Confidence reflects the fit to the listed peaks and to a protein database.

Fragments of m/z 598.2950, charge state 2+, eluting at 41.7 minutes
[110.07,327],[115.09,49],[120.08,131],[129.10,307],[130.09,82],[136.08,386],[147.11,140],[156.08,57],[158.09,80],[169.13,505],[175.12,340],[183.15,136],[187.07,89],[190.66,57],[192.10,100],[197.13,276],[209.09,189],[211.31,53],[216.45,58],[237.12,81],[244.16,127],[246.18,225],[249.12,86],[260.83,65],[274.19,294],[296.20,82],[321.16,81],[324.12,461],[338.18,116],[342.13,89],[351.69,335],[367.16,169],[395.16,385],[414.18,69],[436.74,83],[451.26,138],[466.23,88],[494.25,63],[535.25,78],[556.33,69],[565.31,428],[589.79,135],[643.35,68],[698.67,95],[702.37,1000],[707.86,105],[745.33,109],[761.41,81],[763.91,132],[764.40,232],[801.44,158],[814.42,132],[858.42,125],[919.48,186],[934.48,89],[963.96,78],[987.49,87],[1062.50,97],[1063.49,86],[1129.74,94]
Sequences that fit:
1. [-17.0265]-QPDAVHNIYR - 99%
Elemental formula: C53H78N16O16; Calculated mass: 1194.5782 Da; Precursor mass error: -2.3 ppm; Cleavages seen: 8 of 9; From protein: Oxysterol-binding protein-related protein 1 (OSBPL1A, Q9BXW6); Species: Homo sapiens; Order not shown by the fragments: Q1-P2
Peaks accounted for:
110.07  imm(H)
136.08  imm(Y)
158.09  y1-NH3
175.12  y1
187.07  internal DA
209.09  b2
321.16  y2-NH3
324.12  b3
338.18  y2
351.69  y5++
367.16  a4
395.16  b4
436.74  y7++
451.26  y3
494.25  y8++
565.31  y4
589.79  prec-NH3++
702.37  y5
745.33  b7
801.44  y6
858.42  b8
987.49  y8

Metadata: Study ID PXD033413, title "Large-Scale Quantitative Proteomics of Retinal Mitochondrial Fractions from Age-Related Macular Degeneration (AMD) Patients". Organism of origin: Homo sapiens. Sample conditions: material: retinal pigment epithelium, organelle-enriched fraction; clinical group: no AMD (Minnesota Grading System stage 1). Enzyme: trypsin. The measurements were made on Orbitrap Fusion Lumos.